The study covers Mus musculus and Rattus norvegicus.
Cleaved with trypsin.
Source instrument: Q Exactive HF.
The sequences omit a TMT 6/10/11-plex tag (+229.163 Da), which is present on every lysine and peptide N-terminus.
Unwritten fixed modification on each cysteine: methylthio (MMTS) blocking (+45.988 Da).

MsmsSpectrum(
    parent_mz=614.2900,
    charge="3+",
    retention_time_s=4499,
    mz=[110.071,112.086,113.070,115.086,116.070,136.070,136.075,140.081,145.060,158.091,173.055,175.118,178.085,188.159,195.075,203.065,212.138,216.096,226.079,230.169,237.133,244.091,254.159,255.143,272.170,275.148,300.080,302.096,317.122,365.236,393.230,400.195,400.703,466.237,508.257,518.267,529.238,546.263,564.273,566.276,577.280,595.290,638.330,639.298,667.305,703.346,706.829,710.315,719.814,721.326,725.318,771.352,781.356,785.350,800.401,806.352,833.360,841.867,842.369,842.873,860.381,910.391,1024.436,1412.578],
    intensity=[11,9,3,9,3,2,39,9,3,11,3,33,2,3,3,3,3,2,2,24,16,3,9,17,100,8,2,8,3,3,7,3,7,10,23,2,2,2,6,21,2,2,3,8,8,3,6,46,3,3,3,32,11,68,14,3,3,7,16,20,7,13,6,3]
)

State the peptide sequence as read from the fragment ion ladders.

The precursor's neutral mass is 1839.848 Da, given m/z 614.2900 and charge 3+.

From the C-terminus, the y series, with water plus one proton (19.018) as its origin:
y1 175.118: +156.100 = R
y2 272.170: +97.052 = P
y4 564.273: +292.103 = possibly E + Y
Last y ion to MH+: 1276.58 = an open gap

For the b series, read from the N-terminus and start from a proton (1.007):
b1 393.230: +392.223 = Y with the terminal +229.16
b2 508.257: +115.027 = D
b3 595.290: +87.033 = S
b4 710.315: +115.025 = D
b5 781.356: +71.041 = A
b6 910.391: +129.035 = E
b7 1024.436: +114.045 = N

b 1024.436 plus y 564.273 differs from the neutral mass plus two protons by 253.15 = possibly P + R

So far the sequence reads YDSDAEN<253.15><292.103>PR, with masses in place of the unread parts.

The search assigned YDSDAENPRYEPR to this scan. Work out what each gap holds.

253.15: PR, 253.154 by calculation
292.103: YE, 292.106 by calculation
The whole peptide comes to 1839.859 Da, against 1839.848 measured.

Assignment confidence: 0.99
Peaks accounted for:
imm(R-NH3) 112.086
imm(Y) 136.075
y1-NH3 158.091
y1 175.118
internal DS 203.065
internal EN-CO 216.096
internal EN-H2O 226.079
intact tag 230.169
internal EN 244.091
y2-H2O 254.159
y2-NH3 255.143
y2 272.170
a1 365.236
b1 393.230
y6-NH3++ 400.703
y7++ 466.237
b2 508.257
y4-H2O 546.263
y4 564.273
y9++ 566.276
b3-H2O 577.280
b3 595.290
b9++ 639.298
y11++ 667.305
y5-NH3 703.346
b4 710.315
b5 781.356
b11++ 785.350
y6-NH3 800.401
b6 910.391
b7 1024.436